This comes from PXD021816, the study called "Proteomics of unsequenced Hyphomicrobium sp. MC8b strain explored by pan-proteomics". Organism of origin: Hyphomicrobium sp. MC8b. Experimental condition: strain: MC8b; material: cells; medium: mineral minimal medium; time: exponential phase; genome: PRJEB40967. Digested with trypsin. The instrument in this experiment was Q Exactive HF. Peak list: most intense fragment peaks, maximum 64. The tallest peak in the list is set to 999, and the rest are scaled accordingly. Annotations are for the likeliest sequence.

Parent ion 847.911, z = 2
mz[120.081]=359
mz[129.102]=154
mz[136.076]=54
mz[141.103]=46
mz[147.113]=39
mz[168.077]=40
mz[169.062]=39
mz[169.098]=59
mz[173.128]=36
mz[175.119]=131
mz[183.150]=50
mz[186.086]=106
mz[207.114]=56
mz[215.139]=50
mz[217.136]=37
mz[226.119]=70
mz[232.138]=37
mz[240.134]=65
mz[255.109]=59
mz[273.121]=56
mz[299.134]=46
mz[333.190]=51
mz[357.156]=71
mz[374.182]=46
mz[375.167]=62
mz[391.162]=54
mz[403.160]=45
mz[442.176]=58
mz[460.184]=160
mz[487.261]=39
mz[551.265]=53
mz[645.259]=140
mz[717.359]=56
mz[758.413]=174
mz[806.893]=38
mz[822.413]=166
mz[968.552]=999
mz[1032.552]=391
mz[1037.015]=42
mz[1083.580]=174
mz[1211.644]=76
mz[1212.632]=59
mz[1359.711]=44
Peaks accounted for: {"120.081": "immonium F", "168.077": "b(2)-H2O", "169.062": "b(2)-NH3", "175.119": "y(1)", "186.086": "b(2)", "232.138": "y(2)", "255.109": "b(3)-H2O", "273.121": "b(3)", "333.190": "y(3)", "391.162": "internal FGAD", "403.160": "b(4)-NH3", "460.184": "b(5)-NH3", "487.261": "y(5)-CH4SO", "551.265": "y(5)", "645.259": "b(7)-H2O", "758.413": "y(8)-CH4SO", "822.413": "y(8)", "968.552": "y(10)-CH4SO", "1032.552": "y(10)", "1083.580": "y(11)-CH4SO", "1211.644": "y(13)-CH4SO"}
Interpretation: QGSFGADPLGTLAM(ox)TGR - toss-up, 50%; QGSFGADPIGTLAM(ox)TGR - toss-up, 50%